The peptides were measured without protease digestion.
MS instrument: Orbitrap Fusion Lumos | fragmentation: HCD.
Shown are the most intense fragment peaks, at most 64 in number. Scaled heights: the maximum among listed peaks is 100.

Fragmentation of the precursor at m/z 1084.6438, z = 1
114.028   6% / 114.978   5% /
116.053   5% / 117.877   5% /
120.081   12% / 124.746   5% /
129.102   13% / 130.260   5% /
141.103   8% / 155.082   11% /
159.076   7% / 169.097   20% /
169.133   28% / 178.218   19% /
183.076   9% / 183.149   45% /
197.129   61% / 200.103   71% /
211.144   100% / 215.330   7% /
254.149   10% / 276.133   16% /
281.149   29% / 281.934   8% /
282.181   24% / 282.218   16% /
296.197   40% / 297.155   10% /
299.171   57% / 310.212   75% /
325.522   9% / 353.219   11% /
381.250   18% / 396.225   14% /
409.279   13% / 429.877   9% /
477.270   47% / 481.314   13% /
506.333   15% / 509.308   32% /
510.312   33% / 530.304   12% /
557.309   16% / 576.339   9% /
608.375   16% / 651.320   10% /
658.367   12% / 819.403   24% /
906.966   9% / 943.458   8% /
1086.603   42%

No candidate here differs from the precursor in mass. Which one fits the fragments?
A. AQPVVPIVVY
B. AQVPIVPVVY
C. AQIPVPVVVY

Select B (AQVPIVPVVY).

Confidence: 0.99
Identified fragments: 281.149 (y2+) | 477.270 (y4+) | 576.339 (y5+) | 200.103 (b2+) | 299.171 (b3+) | 396.225 (b4+) | 509.308 (b5+) | 608.375 (b6+) | 481.314 (a5+) | 296.197 (internal VPV) | 310.212 (internal VPI) | 409.279 (internal VPIV) | 506.333 (internal PIVPV)